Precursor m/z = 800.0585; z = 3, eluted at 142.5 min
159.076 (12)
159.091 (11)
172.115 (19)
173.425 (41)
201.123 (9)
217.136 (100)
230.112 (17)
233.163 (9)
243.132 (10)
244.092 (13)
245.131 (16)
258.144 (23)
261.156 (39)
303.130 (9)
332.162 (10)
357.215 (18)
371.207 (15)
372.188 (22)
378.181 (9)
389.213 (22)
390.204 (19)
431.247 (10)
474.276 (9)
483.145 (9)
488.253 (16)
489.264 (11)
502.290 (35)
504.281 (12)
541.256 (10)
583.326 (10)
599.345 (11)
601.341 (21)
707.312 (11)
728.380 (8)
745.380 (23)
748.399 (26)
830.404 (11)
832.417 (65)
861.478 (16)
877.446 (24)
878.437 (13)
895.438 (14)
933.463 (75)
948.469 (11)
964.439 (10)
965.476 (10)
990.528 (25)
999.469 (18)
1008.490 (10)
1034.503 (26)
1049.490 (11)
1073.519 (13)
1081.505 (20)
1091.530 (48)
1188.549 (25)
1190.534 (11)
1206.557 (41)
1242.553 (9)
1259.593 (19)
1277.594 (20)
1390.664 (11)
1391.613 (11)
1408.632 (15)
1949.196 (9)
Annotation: 261.156 y2 +NK, 389.213 y3 +Q, 502.290 y4 +I, 745.380 y6 +NE, 832.417 y7 +S, 933.463 y8 +T, 1034.503 y9 +T, 1091.530 y10 +G, 1206.557 y11 +N[Deamidated], 1277.594 y12 +A, 1408.632 y13 +M, 245.131 b2 +MI, 332.162 b3 +S, 601.341 b6 +GLV, 748.399 b7 +F, 861.478 b8 +L, 990.528 b9 +E, 372.188 y3-NH3, 1073.519 y10-H2O, 1188.549 y11-H2O, 1259.593 y12-H2O, 1391.613 y13-NH3, 583.326 b6-H2O, 217.136 a2, 159.076 int GT, 201.123 int IS, 243.132 int LE, 244.092 int NE, 258.144 int ISG, 303.130 int TSN, 390.204 int FLE
Suggested sequence: MISGLVFLEMAN[Deamidated]GTTSNEIQNK
ID confidence: 0.98
Elemental formula: C102H168N26O36S2 | Monoisotopic mass: 2397.1556 Da | Mass error: -0.8 ppm | Species: [Clostridium] asparagiforme | Measured neutral mass: 2397.154 Da | Order not fixed by the main ion series: M1-I2, G4-V6, N17-E18, N21-K22

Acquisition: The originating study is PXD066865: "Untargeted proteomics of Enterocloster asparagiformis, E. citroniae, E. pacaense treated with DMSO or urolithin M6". The sample: material: cell lysate; treatment: vehicle (DMSO); time: 4 h. The digestion used trypsin. The instrument was Orbitrap Fusion.